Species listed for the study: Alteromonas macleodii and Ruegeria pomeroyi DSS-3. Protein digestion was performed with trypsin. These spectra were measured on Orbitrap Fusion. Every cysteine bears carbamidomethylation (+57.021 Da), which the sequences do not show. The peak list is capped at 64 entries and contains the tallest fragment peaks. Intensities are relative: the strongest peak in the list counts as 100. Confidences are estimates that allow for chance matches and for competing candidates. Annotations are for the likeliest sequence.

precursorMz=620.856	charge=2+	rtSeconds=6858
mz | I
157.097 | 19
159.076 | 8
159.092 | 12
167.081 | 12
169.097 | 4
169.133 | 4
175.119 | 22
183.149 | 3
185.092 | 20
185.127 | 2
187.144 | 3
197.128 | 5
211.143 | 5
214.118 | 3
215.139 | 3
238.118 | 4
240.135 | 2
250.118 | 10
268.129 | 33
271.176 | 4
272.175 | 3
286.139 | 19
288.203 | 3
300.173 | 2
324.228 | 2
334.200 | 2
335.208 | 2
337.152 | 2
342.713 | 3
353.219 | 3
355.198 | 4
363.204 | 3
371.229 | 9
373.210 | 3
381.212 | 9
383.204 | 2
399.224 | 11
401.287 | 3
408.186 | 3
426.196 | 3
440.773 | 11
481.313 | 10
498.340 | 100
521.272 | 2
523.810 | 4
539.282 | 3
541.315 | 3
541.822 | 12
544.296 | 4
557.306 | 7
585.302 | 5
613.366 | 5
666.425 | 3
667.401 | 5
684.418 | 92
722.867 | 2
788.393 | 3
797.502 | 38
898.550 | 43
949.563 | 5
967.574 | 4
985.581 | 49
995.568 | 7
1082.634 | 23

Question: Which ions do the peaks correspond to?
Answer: 175.119 = y1 +R, 288.203 = y2 +L, 401.287 = y3 +L, 498.340 = y4 +P, 684.418 = y5 +W, 342.713 = y5^2, 797.502 = y6 +L, 898.550 = y7 +T, 985.581 = y8 +S, 1082.634 = y9 +P, 541.822 = y9^2, 159.076 = b2 +AS, 271.176 = y2-NH3, 481.313 = y4-NH3, 334.200 = y5-NH3^2, 440.773 = y7-H2O^2, 967.574 = y8-H2O, 238.118 = b3-H2O, 426.196 = b5-H2O, 539.282 = b6-H2O, 157.097 = int SP-CO, 167.081 = int SP-H2O, 183.149 = int PL-CO, 185.092 = int SP, 187.144 = int TL-CO, 197.128 = int TL-H2O, 211.143 = int PL, 215.139 = int TL, 268.129 = int PST-H2O, 286.139 = int PST, 324.228 = int PLL, 399.224 = int PSTL, 585.302 = int PSTLW, 159.092 = Imm-W

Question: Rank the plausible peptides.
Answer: ASPSTLWPLLR
Reliability: 99%
Alternative assignments: none found